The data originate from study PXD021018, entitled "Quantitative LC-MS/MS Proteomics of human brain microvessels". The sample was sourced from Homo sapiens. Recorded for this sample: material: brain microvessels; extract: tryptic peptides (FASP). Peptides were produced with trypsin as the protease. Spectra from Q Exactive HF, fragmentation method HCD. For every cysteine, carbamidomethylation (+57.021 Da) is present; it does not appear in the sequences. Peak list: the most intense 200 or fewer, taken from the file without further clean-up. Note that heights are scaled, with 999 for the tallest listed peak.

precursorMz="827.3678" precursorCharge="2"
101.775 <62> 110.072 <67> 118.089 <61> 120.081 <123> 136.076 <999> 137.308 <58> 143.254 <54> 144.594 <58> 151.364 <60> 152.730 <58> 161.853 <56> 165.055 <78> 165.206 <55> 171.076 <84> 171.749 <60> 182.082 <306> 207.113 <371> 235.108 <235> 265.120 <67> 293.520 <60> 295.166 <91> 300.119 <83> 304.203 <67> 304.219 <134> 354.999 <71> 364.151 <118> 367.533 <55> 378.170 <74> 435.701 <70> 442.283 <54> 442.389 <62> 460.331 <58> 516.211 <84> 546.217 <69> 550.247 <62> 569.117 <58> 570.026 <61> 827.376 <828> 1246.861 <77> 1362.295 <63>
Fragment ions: 136.076 is Y immonium, 207.113 is a2, 182.082 is y1, 235.108 is b2, 120.081 is F immonium, 364.151 is b3, 295.166 is y2, 265.120 is internal TY
Candidates: {"SFESTVGQGSDTYIY": "70%"}
Measured neutral mass: 1652.721 Da